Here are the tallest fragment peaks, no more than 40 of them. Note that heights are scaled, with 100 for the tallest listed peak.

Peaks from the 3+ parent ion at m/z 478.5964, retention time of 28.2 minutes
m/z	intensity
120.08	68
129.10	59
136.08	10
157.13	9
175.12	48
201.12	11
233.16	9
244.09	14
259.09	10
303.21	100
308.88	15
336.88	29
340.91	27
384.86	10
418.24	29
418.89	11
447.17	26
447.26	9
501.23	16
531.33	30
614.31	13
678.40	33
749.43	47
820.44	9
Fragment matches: 175.12 = y1, 303.21 = y2, 418.24 = y3, 531.33 = y4, 678.40 = y5, 749.43 = y6, 501.23 = b4, 614.31 = b5, 244.09 = int. NE, 259.09 = int. EE, 120.08 = immonium F
Match: KNEEIAAFLDKR
Conf.: 99%
Mods: none; Backbone bonds with an ion: 8 of 11; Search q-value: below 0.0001; Measured neutral mass: 1432.767 Da; Order not fixed by the main ion series: K1-E4

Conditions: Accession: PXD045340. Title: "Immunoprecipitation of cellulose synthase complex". The analysed material came from Arabidopsis thaliana. Sample details: material: seedlings; genotype: expressing LTi6b-GFP; treatment: control bait LTi6b-GFP; time: 10 days old; extract: GFP-Trap immunoprecipitation, on-bead trypsin digest. Protease used: trypsin. The fragmentation method was HCD, and the measurements were made on Q Exactive.